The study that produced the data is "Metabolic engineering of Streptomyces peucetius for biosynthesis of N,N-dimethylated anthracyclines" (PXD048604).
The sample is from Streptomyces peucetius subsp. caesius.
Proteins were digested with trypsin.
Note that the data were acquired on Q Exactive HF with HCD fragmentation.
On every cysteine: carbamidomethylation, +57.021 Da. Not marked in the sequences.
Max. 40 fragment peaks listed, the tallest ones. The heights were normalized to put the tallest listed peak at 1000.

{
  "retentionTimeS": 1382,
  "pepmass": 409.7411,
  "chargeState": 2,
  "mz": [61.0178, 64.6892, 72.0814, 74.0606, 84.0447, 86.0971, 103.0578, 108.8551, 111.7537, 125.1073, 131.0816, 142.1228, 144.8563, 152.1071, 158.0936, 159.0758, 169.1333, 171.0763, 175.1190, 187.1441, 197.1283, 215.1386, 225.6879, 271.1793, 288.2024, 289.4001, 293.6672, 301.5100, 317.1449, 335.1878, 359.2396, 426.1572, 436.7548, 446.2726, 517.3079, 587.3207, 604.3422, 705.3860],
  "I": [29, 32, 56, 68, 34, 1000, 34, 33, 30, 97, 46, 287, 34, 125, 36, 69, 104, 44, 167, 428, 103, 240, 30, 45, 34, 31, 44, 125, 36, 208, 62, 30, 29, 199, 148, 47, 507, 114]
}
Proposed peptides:
#1 LTSASALR, probability 0.99
Modified residues: none
Formula: C34H63N11O12
Theoretical neutral mass: 817.4658 Da
Matched intensity: 71%
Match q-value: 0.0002
Assigned peaks: immonium T 74.0606; immonium L/I 86.0971; internal-SA-CO 131.0816; y1-NH3 158.0936; internal-SA 159.0758; y1 175.1190; a2 187.1441; b2-H2O 197.1283; b2 215.1386; y2-NH3 271.1793; y2 288.2024; y6-H2O++ 293.6672; internal-SASA 317.1449; y3 359.2396; y4 446.2726; y5 517.3079; y6-NH3 587.3207; y6 604.3422; y7 705.3860